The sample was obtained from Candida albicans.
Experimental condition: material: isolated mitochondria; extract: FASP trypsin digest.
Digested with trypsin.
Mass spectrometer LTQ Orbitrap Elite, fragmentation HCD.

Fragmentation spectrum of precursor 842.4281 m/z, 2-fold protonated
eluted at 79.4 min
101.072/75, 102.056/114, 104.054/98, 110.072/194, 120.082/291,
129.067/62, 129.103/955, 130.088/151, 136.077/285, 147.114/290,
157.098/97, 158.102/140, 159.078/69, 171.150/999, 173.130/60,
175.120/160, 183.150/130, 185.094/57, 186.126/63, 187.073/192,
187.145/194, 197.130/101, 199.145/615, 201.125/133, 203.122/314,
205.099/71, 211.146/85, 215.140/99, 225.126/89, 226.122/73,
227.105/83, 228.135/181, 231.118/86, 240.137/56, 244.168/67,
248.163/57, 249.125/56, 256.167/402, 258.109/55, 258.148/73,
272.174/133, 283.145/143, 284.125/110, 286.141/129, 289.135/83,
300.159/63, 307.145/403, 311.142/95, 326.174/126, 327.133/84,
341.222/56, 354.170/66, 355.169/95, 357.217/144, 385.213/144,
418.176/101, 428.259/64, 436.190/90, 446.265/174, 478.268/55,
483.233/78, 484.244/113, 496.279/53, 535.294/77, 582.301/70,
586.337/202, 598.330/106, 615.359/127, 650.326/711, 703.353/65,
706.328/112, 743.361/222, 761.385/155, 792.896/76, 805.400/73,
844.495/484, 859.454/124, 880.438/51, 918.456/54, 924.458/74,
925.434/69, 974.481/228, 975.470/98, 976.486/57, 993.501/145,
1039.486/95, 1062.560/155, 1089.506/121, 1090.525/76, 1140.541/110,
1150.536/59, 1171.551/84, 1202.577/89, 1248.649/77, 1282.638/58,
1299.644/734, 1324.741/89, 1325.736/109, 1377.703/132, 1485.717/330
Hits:
* VVGEPIDDRGPIEC(+57.02)K (confidence 99%)
Mods: carbamidomethylation on C14
Matched intensity: 51%
Cleavages seen: 12 of 14
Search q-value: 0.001
Organism: Candida albicans
Observed mass: 1682.842 Da
Peptide ends: one end was not made by the enzyme
Order not fixed by the main ion series: G10-I12
Fragment matches: immonium E = 102.056; y1-H2O = 129.103; y1-NH3 = 130.088; y1 = 147.114; a2 = 171.150; b2 = 199.145; b3 = 256.167; int GEP = 284.125; int VGE = 286.141; y2-H2O = 289.135; y2 = 307.145; int PID = 326.174; a4 = 357.217; b4 = 385.213; y3-H2O = 418.176; y3 = 436.190; y11(2+) = 650.326; y6 = 703.353; y12-NH3(2+) = 706.328; y13(2+) = 743.361; y14(2+) = 792.896; y7 = 859.454; y8 = 974.481; y9 = 1089.506; y10 = 1202.577; b12 = 1248.649; y11-NH3 = 1282.638; y11 = 1299.644; b13 = 1377.703; y13 = 1485.717